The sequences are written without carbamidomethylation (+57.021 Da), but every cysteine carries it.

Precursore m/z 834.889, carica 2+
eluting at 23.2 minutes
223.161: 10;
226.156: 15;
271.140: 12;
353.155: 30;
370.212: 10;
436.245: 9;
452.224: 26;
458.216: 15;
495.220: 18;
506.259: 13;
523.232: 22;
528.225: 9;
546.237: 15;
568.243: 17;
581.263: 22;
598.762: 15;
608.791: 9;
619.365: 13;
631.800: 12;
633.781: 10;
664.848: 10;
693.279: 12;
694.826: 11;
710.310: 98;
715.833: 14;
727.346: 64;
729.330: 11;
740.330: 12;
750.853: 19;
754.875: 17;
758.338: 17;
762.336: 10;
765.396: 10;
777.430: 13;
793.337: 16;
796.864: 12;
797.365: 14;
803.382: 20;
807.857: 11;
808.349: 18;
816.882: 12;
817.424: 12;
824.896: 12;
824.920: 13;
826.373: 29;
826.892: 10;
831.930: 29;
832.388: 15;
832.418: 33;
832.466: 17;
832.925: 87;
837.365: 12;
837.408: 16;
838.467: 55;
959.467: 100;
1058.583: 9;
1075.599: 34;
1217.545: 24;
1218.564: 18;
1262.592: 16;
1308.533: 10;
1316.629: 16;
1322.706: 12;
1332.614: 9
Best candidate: NTHVEEPPEISSSDK, 0.90
Mods: none; Formula: C69H109N19O29; Matched intensity: 35%; Bond coverage: 6 of 14; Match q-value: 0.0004; Cleavage: one end was not made by the enzyme; Residues whose order the peaks leave open: N1-T2, P7-I10, S11-K15
Identified fragments:
y5	523.232
y9	959.467
y11	1217.545
y12	1316.629
y13++	727.346
b3	353.155
b4	452.224
b5	581.263
b6	710.310
b6-NH3	693.279
p-NH3++	826.373
internal HVEE	495.220

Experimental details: Material from Arabidopsis thaliana was analysed. Proteins were subjected to digestion with trypsin. Data were collected on maXis.